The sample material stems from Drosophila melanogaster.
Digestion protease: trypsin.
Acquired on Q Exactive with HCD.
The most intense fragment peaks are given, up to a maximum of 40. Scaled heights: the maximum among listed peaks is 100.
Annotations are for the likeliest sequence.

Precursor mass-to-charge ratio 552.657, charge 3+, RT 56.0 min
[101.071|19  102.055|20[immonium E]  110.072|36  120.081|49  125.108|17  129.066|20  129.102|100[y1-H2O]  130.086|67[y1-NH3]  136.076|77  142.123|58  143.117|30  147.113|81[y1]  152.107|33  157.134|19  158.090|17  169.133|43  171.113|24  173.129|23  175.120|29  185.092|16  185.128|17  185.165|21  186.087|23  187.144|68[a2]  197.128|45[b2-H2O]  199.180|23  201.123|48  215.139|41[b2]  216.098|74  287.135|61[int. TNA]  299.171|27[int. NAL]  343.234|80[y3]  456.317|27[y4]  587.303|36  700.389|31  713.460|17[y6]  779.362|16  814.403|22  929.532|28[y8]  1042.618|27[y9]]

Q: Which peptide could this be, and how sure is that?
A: LTTNALLTDKELPVK
Match probability: 99%